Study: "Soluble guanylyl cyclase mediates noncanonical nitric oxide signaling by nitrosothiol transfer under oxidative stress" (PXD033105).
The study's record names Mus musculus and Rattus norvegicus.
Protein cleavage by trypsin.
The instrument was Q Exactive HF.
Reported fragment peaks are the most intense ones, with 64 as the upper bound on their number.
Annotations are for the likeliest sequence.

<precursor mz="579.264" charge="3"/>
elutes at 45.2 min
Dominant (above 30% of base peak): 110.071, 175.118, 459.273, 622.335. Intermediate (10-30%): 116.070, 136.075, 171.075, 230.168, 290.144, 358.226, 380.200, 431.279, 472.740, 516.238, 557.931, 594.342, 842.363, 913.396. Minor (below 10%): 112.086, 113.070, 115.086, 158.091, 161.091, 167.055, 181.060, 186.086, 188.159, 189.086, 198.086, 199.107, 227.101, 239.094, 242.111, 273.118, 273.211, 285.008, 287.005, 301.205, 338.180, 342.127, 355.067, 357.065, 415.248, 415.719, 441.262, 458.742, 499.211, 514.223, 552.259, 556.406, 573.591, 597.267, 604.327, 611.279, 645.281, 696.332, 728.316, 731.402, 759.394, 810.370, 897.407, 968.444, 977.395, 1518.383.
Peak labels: 110.071 (Imm-H), 112.086 (Imm-R-NH3), 136.075 (Imm-Y), 158.091 (y1-NH3+), 175.118 (y1+), 186.086 (internal-AN), 199.107 (internal-EP-CO), 227.101 (internal-EP), 230.168 (whole tag), 273.118 (y2-NH3+), 273.211 (a1+), 290.144 (y2+), 301.205 (b1+), 342.127 (internal-PED), 358.226 (b2+), 380.200 (b5++), 415.719 (b6++), 431.279 (a3+), 441.262 (b3-H2O+), 459.273 (b3+), 472.740 (b7++), 499.211 (y4-NH3+), 516.238 (y4+), 557.931 (prec-CH4SO+++), 573.591 (prec-NH3+++), 594.342 (a4+), 604.327 (b4-H2O+), 622.335 (b4+), 645.281 (y5+), 728.316 (y6-CH4SO+), 731.402 (a5+), 759.394 (b5+), 842.363 (y7-CH4SO+), 913.396 (y8-CH4SO+), 977.395 (y8+)
Call: [TMT6plex]-AGTYHANM[Oxidation]EPEDR
Confidence in the match: 99%
Alternative assignments: n/a
Modified residues: a TMT 6/10/11-plex tag on the N-terminus and oxidation on M8
Formula: C69[13C]4H111N20[15N]O26S
Theoretical neutral mass: 1734.7834 Da
Share of listed intensity explained: 81%
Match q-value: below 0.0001
Observed mass: 1734.770 Da
Stretches of unproven order: P10-E11